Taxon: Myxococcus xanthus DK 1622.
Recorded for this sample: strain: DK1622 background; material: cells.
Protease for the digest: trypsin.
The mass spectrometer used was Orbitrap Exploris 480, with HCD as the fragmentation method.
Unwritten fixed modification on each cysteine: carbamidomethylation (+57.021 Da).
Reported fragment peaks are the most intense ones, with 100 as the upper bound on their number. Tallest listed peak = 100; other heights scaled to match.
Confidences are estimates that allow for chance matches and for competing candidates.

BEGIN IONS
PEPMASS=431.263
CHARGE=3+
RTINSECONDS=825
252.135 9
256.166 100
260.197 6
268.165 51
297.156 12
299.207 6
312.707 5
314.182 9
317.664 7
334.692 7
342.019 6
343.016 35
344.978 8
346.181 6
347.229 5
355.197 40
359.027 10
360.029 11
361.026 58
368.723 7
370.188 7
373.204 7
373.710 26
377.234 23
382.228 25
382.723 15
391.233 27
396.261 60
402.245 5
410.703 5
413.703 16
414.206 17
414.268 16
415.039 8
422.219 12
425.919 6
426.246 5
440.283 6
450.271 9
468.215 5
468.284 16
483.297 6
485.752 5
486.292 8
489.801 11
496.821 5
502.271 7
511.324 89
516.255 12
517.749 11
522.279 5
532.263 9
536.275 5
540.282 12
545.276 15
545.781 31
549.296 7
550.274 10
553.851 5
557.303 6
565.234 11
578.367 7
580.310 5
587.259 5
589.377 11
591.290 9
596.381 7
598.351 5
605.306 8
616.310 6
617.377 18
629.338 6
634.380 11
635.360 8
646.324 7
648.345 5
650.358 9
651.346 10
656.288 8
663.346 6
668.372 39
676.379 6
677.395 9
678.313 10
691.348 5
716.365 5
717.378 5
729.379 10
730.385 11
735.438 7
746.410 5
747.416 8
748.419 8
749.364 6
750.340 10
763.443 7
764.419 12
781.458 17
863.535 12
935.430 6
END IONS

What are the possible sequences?
1. NAKPEKIPGLKP - firm, 99%

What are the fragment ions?
y4 414.268, y5 +P 511.324, y5^2 256.166, y6^2 +I 312.707, y9^2 +PEK 489.801, y10^2 +K 553.851, y11^2 +A 589.377, b3 +NAK 314.182, b5 +PE 540.282, b6 +K 668.372, b6^2 334.692, b7 +I 781.458, b7^2 391.233, y4-H2O 396.261, y8-H2O 863.535, b3-NH3 297.156, b6-H2O 650.358, b6-NH3 651.346, b7-H2O 763.443, b7-NH3 764.419, b7-H2O^2 382.228, b7-NH3^2 382.723, internal-IPG 268.165, internal-GLK 299.207, internal-KPE 355.197, internal-PEKI 468.284